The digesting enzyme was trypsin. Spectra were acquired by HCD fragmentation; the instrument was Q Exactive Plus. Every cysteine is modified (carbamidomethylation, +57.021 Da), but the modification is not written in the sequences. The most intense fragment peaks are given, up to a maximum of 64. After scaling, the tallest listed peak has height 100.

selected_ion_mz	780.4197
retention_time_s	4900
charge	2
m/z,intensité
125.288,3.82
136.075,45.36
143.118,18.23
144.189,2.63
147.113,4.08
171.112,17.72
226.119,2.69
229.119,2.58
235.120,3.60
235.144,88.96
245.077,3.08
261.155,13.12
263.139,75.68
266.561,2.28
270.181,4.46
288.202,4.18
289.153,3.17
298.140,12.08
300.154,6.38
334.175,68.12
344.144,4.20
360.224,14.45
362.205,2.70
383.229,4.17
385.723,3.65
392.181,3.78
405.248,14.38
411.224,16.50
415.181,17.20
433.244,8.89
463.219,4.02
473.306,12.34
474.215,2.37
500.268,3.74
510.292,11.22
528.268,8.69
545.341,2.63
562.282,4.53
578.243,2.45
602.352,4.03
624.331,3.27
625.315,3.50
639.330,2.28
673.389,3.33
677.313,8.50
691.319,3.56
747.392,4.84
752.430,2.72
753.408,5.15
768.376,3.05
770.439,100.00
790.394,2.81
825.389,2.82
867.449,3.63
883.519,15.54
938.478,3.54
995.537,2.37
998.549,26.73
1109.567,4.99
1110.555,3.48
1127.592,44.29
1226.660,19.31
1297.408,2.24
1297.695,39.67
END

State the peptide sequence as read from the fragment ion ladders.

Converting the precursor at m/z 780.4197 (2+) to neutral mass gives 1558.825 Da.

y ladder as read from the C-terminus, with water plus a proton (19.018) as the base:
y1 147.113: +128.095 = K
y2 261.155: +114.042 = N
y3 360.224: +99.069 = V
y4 473.306: +113.082 = L/I
y5 602.352: +129.046 = E
y6 673.389: +71.037 = A
y7 770.439: +97.050 = P
y8 883.519: +113.080 = L/I
y9 998.549: +115.030 = D
y10 1127.592: +129.043 = E
y11 1226.660: +99.068 = V
y12 1297.695: +71.035 = A
Subtract the last y ion from the whole peptide (MH+): 262.14 = perhaps V + Y (order unknown)

From the N-terminus, the b series, with one proton (1.007) as its origin:
b2 263.139: +262.132 = perhaps V + Y (order unknown)
b3 334.175: +71.036 = A
b4 433.244: +99.069 = V
b5 562.282: +129.038 = E
b6 677.313: +115.031 = D
b7 790.394: +113.081 = L/I

Together the steps give (262.132 Da)AVEDLPAELVNK, with each open stretch written as its mass. Leu and Ile weigh the same, so both are written L.

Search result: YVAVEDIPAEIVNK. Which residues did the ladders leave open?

- YV: calculated 262.132, observed 262.132
Peptide mass: 1558.824 Da (calculated).

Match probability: 99%
Fragment annotation: {"136.075": "immonium Y", "143.118": "internal VA-CO", "147.113": "y1", "171.112": "internal VA", "229.119": "internal VE", "235.144": "a2", "245.077": "internal ED", "261.155": "y2", "263.139": "b2", "270.181": "internal VAV", "298.140": "internal PAE", "300.154": "internal AVE", "334.175": "b3", "344.144": "internal VED", "360.224": "y3", "385.723": "y7^2+", "405.248": "a4", "411.224": "internal IPAE", "415.181": "internal AVED", "433.244": "b4", "473.306": "y4", "510.292": "internal PAEIV", "562.282": "b5", "602.352": "y5", "624.331": "internal PAEIVN", "673.389": "y6", "677.313": "b6", "752.430": "y7-H2O", "753.408": "y7-NH3", "770.439": "y7", "790.394": "b7", "883.519": "y8", "998.549": "y9", "1110.555": "y10-NH3", "1127.592": "y10", "1226.660": "y11", "1297.695": "y12"}